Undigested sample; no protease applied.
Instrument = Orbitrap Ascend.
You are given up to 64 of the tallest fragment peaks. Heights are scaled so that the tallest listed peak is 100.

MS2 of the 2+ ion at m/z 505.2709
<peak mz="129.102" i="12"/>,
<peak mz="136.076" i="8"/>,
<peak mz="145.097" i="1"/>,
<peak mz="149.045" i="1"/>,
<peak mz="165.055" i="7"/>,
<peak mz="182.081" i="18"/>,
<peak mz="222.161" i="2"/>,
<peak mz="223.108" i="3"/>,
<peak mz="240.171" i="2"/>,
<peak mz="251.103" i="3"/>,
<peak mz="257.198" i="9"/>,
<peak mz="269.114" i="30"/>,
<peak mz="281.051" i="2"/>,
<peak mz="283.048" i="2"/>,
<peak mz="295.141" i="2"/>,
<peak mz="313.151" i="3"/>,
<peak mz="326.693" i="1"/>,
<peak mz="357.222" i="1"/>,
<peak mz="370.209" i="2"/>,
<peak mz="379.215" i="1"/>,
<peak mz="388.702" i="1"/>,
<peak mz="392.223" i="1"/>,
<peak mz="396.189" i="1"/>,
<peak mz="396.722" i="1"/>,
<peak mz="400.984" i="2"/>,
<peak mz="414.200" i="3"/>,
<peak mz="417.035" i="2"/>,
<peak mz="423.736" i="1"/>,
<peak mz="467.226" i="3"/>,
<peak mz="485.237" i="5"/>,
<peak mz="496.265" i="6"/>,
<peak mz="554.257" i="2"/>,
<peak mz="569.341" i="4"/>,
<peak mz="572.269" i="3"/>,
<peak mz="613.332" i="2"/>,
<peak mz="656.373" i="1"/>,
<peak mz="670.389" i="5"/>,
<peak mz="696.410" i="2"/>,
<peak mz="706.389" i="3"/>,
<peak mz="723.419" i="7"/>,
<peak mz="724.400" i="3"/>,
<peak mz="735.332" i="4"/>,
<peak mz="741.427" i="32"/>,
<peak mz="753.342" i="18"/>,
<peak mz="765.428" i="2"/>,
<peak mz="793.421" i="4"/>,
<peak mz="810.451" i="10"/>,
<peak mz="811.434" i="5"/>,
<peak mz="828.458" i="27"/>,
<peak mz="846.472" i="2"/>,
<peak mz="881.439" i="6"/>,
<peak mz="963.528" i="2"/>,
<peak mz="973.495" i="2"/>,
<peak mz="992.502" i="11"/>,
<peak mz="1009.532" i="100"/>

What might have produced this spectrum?
KKPSQTASY
Confidence: near certain

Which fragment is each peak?
1009.53 = precursor | 741.43 = b7 | 269.11 = y2 | 828.46 = b8 | 753.34 = y7 | 182.08 = y1 | 810.45 = b8-H2O | 257.20 = b2 | 136.08 = imm(Y) | 723.42 = b7-H2O | 496.27 = precursor-H2O++ | 881.44 = y8 | 670.39 = b6 | 485.24 = internal PSQTA | 811.43 = b8-NH3 | 569.34 = b5 | 735.33 = y7-H2O | 572.27 = internal PSQTAS | 313.15 = internal PSQ | 724.40 = b7-NH3 | 251.10 = y2-H2O | 414.20 = internal PSQT | 240.17 = b2-NH3 | 295.14 = internal PSQ-H2O | 326.69 = b6-H2O++

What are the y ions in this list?
y1, y2, y7 and y8.